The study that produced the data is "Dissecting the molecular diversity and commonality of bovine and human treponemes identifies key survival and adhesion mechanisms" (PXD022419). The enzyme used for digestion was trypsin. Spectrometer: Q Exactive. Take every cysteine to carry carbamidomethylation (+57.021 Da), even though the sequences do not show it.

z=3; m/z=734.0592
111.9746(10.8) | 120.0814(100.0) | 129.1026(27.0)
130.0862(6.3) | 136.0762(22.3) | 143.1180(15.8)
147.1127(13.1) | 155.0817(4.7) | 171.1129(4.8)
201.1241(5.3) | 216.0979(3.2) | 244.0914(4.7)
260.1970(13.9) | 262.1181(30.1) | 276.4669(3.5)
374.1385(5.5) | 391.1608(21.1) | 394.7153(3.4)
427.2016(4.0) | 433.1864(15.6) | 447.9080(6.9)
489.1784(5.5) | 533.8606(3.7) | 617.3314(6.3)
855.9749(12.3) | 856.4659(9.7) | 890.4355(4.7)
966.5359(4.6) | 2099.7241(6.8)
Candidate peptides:
1) FNEVGAGPVKDLIDKNQDLK, probability 90%
Monoisotopic mass: 2199.1535 Da; Share of listed intensity explained: 66%; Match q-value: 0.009; Observed mass: 2199.156 Da; Stretches of unproven order: F1-N2, G5-K15, N16-D18
Fragment ions:
m/z 120.08: immonium F
m/z 129.10: y1-H2O
m/z 130.09: y1-NH3
m/z 147.11: y1
m/z 155.08: internal GP
m/z 216.10: internal NE-CO
m/z 244.09: internal NE
m/z 260.20: y2
m/z 262.12: b2
m/z 374.14: b3-NH3
m/z 391.16: b3
m/z 617.33: y5
m/z 855.97: y16++